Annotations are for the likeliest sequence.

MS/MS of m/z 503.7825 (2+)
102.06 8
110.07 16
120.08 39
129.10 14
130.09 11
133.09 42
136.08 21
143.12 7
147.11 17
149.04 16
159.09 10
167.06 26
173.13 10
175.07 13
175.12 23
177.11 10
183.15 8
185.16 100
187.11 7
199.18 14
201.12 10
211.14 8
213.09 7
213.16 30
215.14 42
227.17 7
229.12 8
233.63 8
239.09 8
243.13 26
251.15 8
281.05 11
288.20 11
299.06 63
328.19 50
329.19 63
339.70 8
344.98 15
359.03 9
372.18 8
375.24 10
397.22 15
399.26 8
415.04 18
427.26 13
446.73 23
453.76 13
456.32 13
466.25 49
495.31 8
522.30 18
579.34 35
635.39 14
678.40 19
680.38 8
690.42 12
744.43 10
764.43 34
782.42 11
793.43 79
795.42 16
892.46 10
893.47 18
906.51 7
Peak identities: 175.12 [y1], 288.20 [y2], 375.24 [y3], 522.30 [y4], 635.39 [y5], 764.43 [y6], 893.47 [y7], 243.13 [b2], 372.18 [b3], 215.14 [a2], 102.06 [imm(E)], 120.08 [imm(F)]
Sequence: LEELFSLR
How sure: confident
Alternatives: none close
Elemental formula: C46H75N11O14; Precursor mass error: +0.9 ppm; Matched intensity: 20%; Backbone bonds with an ion: 7 of 7; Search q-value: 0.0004; Observed mass: 1005.550 Da; Stretches of unproven order: none

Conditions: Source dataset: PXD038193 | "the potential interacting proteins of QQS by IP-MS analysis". In terms of species, the sample is from Arabidopsis thaliana. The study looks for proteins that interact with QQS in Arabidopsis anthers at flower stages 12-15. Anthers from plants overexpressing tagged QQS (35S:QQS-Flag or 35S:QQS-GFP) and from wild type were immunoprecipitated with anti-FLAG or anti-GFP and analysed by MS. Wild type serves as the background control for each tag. Sample details: material: anthers; time: flower stage 12-15; genotype: QQS overexpression (35S:QQS-GFP); extract: anti-GFP immunoprecipitation. Protein digestion was performed with trypsin. For these measurements the instrument was LTQ and fragmentation was done by HCD.